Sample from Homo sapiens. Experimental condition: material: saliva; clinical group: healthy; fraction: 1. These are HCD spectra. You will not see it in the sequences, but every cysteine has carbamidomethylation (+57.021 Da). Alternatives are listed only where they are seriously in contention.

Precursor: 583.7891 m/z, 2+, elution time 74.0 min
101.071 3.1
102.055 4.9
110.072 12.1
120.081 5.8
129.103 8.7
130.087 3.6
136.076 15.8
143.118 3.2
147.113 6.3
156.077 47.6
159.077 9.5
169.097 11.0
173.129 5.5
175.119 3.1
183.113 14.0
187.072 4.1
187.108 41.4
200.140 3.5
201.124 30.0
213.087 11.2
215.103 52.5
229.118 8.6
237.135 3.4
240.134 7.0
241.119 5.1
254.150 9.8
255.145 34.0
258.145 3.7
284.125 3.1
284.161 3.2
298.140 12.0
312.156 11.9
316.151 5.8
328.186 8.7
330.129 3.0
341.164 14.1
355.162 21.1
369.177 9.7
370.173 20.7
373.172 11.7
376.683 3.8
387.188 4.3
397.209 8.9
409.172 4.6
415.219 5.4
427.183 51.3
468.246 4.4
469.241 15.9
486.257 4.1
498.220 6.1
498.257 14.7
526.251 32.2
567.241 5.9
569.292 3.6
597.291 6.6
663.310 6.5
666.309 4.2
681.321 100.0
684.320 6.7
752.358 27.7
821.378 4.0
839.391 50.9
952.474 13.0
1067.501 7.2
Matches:
1) VDISAPDVDVH [0.99]
PTMs: none
Intensity explained: 79%
Backbone bonds with an ion: 9 of 10
Protein: Neuroblast differentiation-associated protein AHNAK (AHNAK, Q09666)
Location: 1364-1374
Organism: Homo sapiens
Observed mass: 1165.564 Da
Residues whose order the peaks leave open: P6-D7
Peaks accounted for: [(110.07, "immonium H"), (156.08, "y1"), (159.08, "internal-SA"), (169.10, "internal-AP"), (173.13, "internal-IS-28"), (183.11, "internal-IS-18"), (187.11, "a2"), (201.12, "internal-IS"), (213.09, "internal-PD"), (215.10, "b2"), (229.12, "internal-DI"), (237.14, "y2-18"), (255.15, "y2"), (284.13, "internal-APD"), (298.14, "internal-DIS-18"), (312.16, "internal-PDV"), (316.15, "internal-DIS"), (328.19, "b3"), (330.13, "internal-DVD"), (341.16, "y6^2+"), (370.17, "y3"), (376.68, "y7^2+"), (387.19, "internal-DISA"), (397.21, "b4-18"), (415.22, "b4"), (427.18, "internal-PDVD"), (468.25, "b5-18"), (469.24, "y4"), (486.26, "b5"), (526.25, "internal-PDVDV"), (663.31, "y6-18"), (681.32, "y6"), (752.36, "y7"), (821.38, "y8-18"), (839.39, "y8"), (952.47, "y9"), (1067.50, "y10")]